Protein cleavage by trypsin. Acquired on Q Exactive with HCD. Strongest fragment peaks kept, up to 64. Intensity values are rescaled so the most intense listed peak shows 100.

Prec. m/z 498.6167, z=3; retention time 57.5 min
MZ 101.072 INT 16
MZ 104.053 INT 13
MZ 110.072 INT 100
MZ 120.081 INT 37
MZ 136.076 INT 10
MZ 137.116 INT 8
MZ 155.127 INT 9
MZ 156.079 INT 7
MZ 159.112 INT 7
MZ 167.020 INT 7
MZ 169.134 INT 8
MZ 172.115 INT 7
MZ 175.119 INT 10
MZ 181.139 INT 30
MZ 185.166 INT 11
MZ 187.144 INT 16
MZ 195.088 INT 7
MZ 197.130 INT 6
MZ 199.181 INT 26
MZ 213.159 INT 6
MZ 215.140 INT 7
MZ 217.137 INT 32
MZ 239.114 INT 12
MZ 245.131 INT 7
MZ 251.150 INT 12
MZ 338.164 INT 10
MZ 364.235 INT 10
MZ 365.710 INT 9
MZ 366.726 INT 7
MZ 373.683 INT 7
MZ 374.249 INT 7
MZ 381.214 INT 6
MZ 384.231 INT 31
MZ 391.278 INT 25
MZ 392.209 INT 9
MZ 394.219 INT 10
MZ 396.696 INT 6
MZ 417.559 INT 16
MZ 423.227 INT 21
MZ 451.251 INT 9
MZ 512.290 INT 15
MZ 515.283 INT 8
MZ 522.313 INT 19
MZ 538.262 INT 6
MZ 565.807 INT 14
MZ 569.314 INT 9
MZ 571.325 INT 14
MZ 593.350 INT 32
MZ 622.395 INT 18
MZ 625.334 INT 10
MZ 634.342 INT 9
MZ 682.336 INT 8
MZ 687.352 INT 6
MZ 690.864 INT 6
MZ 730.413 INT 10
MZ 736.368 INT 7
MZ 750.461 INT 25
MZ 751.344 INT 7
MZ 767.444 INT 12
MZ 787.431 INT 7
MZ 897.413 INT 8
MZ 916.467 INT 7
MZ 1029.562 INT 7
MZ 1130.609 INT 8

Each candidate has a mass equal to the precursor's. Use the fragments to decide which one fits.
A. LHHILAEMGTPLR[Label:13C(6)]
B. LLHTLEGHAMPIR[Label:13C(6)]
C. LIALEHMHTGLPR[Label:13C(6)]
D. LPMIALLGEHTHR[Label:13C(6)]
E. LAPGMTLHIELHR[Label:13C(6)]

B fits best. b and y ions matched: 3 for A, 16 for B, 3 for C, 1 for D and 1 for E.

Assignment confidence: secure, 99%
Annotated peaks: 181.139 (y1 +R[Label:13C(6)]), 391.278 (y3 +PI), 522.313 (y4 +M), 593.350 (y5 +A), 730.413 (y6 +H), 365.710 (y6++), 787.431 (y7 +G), 394.219 (y7++), 916.467 (y8 +E), 1029.562 (y9 +L), 515.283 (y9++), 1130.609 (y10 +T), 565.807 (y10++), 634.342 (y11++ +H), 423.227 (y11+++), 364.235 (b3 +LLH), 451.251 (b8++), 374.249 (y3-NH3), 625.334 (y11-H2O++), 199.181 (a2), 187.144 (internal TL-CO), 195.088 (internal GH), 197.130 (internal TL-H2O), 215.140 (internal TL), 239.114 (internal HT), 251.150 (internal LH), 104.053 (imm M), 110.072 (imm H)